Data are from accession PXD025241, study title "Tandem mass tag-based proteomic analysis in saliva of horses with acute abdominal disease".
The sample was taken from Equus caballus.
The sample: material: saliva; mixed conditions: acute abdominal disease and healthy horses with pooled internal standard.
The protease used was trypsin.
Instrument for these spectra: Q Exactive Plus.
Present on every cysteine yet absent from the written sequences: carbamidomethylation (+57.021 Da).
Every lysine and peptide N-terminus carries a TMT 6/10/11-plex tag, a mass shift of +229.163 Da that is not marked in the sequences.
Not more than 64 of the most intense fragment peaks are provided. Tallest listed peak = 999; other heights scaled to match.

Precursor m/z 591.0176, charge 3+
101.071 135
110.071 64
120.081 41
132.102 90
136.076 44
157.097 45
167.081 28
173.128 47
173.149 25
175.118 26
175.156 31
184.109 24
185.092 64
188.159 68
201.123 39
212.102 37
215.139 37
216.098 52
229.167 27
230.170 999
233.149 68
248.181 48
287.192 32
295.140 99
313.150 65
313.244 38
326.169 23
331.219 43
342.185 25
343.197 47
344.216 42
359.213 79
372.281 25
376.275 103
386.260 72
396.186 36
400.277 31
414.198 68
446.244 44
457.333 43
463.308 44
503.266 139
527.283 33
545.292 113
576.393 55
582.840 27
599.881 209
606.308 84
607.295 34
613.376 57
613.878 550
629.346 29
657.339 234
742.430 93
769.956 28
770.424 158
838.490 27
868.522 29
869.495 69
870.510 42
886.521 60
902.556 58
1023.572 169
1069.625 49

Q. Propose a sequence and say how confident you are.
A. ESGPGLVKPSQTL
Probability: 99%

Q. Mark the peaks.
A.
230.170  tag ion
613.878  b8²⁺
657.339  b5
770.424  b6
503.266  b3
101.071  imm(Q)
545.292  y5
295.140  internal-PSQ-H2O
742.430  a6
132.102  y1
359.213  b1
869.495  b7
233.149  y2
414.198  internal-PSQT
313.150  internal-PSQ
902.556  y6
343.197  y3-H2O
446.244  b2
331.219  a1
215.139  y2-H2O
212.102  internal-GPG
527.283  y5-H2O
629.346  a5
769.956  b11²⁺

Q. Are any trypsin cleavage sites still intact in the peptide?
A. No.